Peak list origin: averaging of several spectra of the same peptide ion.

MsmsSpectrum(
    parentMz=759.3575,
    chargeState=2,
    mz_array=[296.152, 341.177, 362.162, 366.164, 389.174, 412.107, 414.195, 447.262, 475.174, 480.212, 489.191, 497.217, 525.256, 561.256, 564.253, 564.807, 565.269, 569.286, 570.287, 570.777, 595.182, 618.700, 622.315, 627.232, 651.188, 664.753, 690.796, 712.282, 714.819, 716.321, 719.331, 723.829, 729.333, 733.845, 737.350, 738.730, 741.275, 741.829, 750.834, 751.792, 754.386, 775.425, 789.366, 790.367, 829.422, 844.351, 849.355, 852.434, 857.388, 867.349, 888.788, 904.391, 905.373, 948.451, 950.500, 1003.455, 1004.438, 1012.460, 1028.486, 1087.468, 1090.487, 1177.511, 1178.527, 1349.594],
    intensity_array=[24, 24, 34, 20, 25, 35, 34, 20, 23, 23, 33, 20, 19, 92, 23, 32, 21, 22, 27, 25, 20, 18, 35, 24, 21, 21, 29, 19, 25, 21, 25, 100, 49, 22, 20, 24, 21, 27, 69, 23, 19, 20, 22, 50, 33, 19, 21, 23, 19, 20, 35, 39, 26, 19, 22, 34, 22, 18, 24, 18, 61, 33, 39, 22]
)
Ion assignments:
y5	561.256
y7 +DL	789.366
y8 +D	904.391
y9 +V	1003.455
y10 +S	1090.487
y11 +S	1177.511
y13 +AT	1349.594
y14++ +P	723.829
b4	341.177
b8	729.333
b9 +D	844.351
y14-H2O++	714.819
p-NH3++	750.834
y11 13C	1178.527
Proposed peptides:
  APATSSVDDLPDSSR: 99%
Modifications: none | Elemental formula: C61H100N18O27 | Monoisotopic mass: 1516.7005 Da | Order not fixed by the main ion series: A3-T4, P11-R15

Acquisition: The material is from Zea mays. Fragmentation by CID.